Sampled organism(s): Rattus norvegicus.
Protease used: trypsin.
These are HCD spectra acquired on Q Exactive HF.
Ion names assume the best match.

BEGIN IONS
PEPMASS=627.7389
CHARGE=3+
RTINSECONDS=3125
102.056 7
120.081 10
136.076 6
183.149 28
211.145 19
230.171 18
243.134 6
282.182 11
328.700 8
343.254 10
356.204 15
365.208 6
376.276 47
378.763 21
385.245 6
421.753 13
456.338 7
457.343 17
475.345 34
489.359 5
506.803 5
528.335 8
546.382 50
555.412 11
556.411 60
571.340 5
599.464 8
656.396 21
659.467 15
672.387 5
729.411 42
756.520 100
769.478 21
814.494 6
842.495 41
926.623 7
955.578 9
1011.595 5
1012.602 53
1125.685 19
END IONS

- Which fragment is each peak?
  376.276 (y1 +K[+229.1629]), 475.345 (y2 +V), 546.382 (y3 +A), 659.467 (y4 +L), 756.520 (y5 +P), 378.763 (y5²⁺), 926.623 (y7 +GL), 571.340 (b4), 672.387 (b5 +T), 729.411 (b6 +G), 842.495 (b7 +L), 955.578 (b8 +L), 1012.602 (b9 +G), 1125.685 (b10 +L), 183.149 (internal-LP-CO), 211.145 (internal-LP), 282.182 (internal-PLA), 385.245 (internal-TGLL), 230.171 (intact tag)

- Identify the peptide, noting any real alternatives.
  {"[+229.1629]-GNIGTGLLGLPLAVK[+229.1629]": "99%"}

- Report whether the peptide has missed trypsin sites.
  Zero.